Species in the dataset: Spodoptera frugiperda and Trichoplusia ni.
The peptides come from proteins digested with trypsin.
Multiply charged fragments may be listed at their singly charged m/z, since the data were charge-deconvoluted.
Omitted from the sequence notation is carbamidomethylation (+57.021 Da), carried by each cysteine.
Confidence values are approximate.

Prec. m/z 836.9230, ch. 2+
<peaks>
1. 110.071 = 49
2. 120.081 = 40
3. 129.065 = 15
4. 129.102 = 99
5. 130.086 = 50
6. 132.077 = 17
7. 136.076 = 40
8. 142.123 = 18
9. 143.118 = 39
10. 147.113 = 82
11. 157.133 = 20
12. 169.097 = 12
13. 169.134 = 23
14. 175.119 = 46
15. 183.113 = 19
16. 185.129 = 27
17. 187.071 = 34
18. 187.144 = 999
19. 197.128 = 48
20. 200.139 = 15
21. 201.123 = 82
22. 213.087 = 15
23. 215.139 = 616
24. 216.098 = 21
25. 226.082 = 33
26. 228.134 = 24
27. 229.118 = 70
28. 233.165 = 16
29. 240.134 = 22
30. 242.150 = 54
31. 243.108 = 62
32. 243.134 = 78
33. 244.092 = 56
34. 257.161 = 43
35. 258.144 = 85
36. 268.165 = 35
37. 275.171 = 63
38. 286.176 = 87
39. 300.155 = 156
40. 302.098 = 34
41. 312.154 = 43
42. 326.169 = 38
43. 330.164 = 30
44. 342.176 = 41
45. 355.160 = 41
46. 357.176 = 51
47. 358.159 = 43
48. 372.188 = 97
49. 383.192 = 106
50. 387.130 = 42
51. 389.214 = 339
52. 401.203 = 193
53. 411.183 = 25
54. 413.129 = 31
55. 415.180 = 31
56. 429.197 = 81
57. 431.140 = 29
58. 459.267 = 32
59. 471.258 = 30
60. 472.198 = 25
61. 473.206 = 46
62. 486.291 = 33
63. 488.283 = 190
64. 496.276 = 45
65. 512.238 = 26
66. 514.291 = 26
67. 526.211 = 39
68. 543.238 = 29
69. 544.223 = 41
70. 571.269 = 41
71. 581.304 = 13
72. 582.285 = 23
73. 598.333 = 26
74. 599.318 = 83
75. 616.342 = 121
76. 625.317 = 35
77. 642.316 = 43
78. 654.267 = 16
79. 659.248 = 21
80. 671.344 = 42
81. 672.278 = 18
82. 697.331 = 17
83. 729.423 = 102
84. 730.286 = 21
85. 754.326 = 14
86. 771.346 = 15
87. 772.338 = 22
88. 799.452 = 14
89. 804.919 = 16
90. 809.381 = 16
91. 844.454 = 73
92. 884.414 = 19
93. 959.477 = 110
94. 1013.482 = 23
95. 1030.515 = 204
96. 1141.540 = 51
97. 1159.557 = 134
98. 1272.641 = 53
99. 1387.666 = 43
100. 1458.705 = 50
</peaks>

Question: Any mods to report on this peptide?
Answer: No, none to report.

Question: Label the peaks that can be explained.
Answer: y1 at 147.113; y2 at 275.171; y3 at 389.214; y4 at 488.283; y5 at 616.342; y6 at 729.423; y7 at 844.454; y8 at 959.477; y9 at 1030.515; y10 at 1159.557; y11 at 1272.641; y12 at 1387.666; y13 at 1458.705; b2 at 215.139; b3 at 286.176; b4 at 401.203; b5 at 514.291; y1-H2O at 129.102; y1-NH3 at 130.086; y2-H2O at 257.161; y2-NH3 at 258.144; y3-NH3 at 372.188; y4-NH3 at 471.258; y5-NH3 at 599.318; y9-NH3 at 1013.482; y10-H2O at 1141.540; b2-H2O at 197.128; b3-H2O at 268.165; b4-H2O at 383.192; b5-H2O at 496.276; b6-H2O at 625.317; a2 at 187.144; a5 at 486.291; internal LA-CO at 157.133; internal LA at 185.129; internal AD at 187.071; internal QV-CO at 200.139; internal DL-CO at 201.123; internal QV at 228.134; internal DL at 229.118; internal IQ at 242.150; internal NQ at 243.108; internal LE at 243.134; internal LAD at 300.155; internal ADD at 302.098; internal QVN at 342.176; internal DIQ at 357.176; internal DLE at 358.159; internal ADDI at 415.180; internal ADLE at 429.197; internal EADD at 431.140

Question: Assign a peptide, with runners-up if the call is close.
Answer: TLADLEADDIQVNQK (firm)

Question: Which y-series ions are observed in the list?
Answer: y1, y2, y3, y4, y5, y6, y7, y8, y9, y10, y11, y12 and y13.

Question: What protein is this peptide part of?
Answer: Transmembrane protein 177 (LOC118264910, A0A9R0EGV1, Spodoptera frugiperda), residues 119 to 133 (not unique: other genes encoding it, 1).

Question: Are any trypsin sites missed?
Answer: No site was missed.

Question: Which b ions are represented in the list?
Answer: b2, b3, b4 and b5.